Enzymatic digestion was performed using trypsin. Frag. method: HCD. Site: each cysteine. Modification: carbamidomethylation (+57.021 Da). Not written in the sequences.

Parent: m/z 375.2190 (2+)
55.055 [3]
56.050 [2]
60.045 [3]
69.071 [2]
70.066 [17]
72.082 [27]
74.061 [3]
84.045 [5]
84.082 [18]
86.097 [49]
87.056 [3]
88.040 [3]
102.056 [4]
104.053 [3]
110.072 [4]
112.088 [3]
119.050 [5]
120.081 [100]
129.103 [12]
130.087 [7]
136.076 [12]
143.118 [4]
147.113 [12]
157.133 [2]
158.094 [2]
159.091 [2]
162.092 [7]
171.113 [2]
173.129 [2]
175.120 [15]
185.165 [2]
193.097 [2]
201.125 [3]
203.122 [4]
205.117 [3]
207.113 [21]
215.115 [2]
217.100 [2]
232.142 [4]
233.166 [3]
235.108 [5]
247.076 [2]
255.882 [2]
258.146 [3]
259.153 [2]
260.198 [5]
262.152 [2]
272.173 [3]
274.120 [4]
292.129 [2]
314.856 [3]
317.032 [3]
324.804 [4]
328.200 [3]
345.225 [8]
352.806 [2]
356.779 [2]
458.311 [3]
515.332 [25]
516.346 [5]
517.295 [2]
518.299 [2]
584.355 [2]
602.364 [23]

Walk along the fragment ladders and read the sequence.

The precursor appears at m/z 375.2190 with charge 2+; its neutral mass is 748.423 Da.

Starting from water plus a proton (19.018), the y series reads from the C-terminus:
y1 175.120: +156.102 = R
y2 232.142: +57.022 = G
y3 345.225: +113.083 = L/I
y4 458.311: +113.086 = L/I
y5 515.332: +57.021 = G
y6 602.364: +87.032 = S
Whole peptide (MH+) minus the last y ion: 147.07 = F

b ions in order from the N-terminus, measured from a proton (1.007):
b2 235.108: +234.101 = a gap consistent with A + Y, or F + S, or H + P
b3 292.129: +57.021 = G
b5 518.299: +226.170 = perhaps L/I + L/I
From the final b ion to the whole peptide (MH+ minus water): 213.12 = a gap consistent with G + R, or N + V

So the match is FSGLLGR, and its mass works out to 748.423 Da. Caveat: nothing in these steps tells L from I.

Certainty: 99%
Fragment annotation:
ion	m/z
imm. S	60.05
imm. L/I	86.10
imm. R-NH3	112.09
imm. F	120.08
GL-CO internal	143.12
y1-NH3+	158.09
GL internal	171.11
y1+	175.12
a2+	207.11
y2-NH3+	215.12
b2-H2O+	217.10
y2+	232.14
b2+	235.11
SGL internal	258.15
b3-H2O+	274.12
b3+	292.13
y3-NH3+	328.20
y3+	345.23
y4+	458.31
y5+	515.33
b5+	518.30
y6-H2O+	584.36
y6+	602.36